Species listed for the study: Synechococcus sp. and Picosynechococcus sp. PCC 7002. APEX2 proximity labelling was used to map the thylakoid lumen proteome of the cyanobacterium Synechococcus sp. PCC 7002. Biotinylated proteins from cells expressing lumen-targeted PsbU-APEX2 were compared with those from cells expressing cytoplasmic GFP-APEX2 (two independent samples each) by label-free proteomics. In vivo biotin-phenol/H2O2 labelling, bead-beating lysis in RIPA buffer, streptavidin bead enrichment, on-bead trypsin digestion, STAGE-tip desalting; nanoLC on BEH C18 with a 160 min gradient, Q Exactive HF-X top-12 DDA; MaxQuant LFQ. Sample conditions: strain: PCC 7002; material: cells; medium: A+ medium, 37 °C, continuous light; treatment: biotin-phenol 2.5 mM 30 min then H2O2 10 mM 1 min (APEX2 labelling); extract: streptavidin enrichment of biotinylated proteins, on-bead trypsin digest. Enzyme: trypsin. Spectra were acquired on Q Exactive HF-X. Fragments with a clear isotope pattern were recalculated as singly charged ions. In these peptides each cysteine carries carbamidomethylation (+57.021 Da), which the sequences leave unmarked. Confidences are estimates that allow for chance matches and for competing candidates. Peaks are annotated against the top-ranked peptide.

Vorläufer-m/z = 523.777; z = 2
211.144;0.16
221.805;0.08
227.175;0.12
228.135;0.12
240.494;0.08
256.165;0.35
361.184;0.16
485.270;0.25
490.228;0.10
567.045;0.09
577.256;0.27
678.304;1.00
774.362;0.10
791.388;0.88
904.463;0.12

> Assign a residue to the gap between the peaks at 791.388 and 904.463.
Measured gap 113.075 versus residue mass 113.084: a match to leucine or isoleucine (L/I).

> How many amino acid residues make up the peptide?
It contains 10 residues.

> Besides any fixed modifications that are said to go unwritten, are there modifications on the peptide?
No, none to report.

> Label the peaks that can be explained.
227.175 → int(IL)
256.165 → b3+
361.184 → y3+
490.228 → y4+
577.256 → y5+
678.304 → y6+
774.362 → y7-NH3+
791.388 → y7+
904.463 → y8+

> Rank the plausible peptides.
AAILTSEGER
Match confidence: 0.99